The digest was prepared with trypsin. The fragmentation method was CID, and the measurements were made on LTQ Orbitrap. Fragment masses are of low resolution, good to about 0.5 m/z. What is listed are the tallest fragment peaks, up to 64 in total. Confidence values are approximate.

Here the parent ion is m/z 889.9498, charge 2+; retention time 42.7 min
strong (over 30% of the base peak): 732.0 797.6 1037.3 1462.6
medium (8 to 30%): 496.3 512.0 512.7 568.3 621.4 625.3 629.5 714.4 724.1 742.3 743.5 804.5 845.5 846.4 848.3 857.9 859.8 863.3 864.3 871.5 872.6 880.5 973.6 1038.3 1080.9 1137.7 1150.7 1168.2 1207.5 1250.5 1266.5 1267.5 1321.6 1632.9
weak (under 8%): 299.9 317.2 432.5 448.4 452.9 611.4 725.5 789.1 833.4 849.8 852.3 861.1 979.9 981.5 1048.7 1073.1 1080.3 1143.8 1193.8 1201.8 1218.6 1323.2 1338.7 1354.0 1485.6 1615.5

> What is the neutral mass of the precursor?
By the relation M = (m/z − 1.00728) × 2, M is 1777.885 Da.

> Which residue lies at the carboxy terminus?
K = lysine.

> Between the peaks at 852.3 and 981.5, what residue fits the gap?
A gap of 129.2 fits glutamate (E), residue mass 129.0.

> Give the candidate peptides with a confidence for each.
NAMPVEGVEQLVAFM[+15.9949]K 99%

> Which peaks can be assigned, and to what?
299.9 b3-NH3 | 317.2 b3 | 496.3 b5-NH3 | 512.0 y4 | 611.4 y5 | 625.3 b6-NH3 | 724.1 y6 | 732.0 y13^2 | 797.6 y14^2 | 852.3 y7 | 981.5 y8 | 1037.3 b10-H2O | 1080.3 y9 | 1137.7 y10 | 1168.2 b11 | 1250.5 b12-NH3 | 1266.5 y11 | 1267.5 b12 | 1321.6 b13-NH3 | 1338.7 b13 | 1462.6 y13 | 1485.6 b14 | 1615.5 b15-NH3

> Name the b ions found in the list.
b3, b11, b12, b13 and b14.